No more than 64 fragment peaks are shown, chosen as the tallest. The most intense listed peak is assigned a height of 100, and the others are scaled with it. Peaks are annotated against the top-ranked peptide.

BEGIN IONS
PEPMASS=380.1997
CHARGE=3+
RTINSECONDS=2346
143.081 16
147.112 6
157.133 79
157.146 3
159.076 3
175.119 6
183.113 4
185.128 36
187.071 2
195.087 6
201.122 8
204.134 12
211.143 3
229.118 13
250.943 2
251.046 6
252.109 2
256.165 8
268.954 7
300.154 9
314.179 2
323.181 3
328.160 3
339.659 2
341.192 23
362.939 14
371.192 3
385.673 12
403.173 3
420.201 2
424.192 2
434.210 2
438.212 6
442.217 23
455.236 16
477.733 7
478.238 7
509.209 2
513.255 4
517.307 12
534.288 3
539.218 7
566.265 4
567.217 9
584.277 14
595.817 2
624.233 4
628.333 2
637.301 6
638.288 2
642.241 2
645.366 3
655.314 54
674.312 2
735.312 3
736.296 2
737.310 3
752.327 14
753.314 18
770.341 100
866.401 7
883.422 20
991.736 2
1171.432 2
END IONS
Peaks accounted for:
143.08 AA internal
147.11 y1
157.13 a2
159.08 DA-CO internal
185.13 b2
187.07 DA internal
195.09 HG internal
201.12 LD-CO internal
204.13 y2
229.12 LD internal
252.11 NH internal
256.17 b3
300.15 ALD internal
323.18 y3-H2O
328.16 y6++
341.19 y3
371.19 AALD internal
385.67 y7++
438.21 y4-NH3
442.22 y8++
455.24 y4
477.73 y9++
478.24 y9++ isotope
513.26 y10++
566.27 y5-H2O
584.28 y5
637.30 y6-H2O
638.29 y6-NH3
655.31 y6
752.33 y7-H2O
753.31 y7-NH3
770.34 y7
866.40 y8-NH3
883.42 y8
Suggested sequence: IAALDAENHGK [99%]
Share of listed intensity explained: 82% | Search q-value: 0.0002 | Species: Rattus norvegicus | Observed mass: 1137.577 Da

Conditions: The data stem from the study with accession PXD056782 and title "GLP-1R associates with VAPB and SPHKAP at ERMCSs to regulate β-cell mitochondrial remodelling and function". The sample originates from Rattus norvegicus. Sample details: material: beta cell line (insulinoma cells); extract: anti-FLAG co-immunoprecipitate, on-bead tryptic digest. Enzyme used for proteolysis: trypsin. Instrument: Q Exactive (fragmentation by HCD).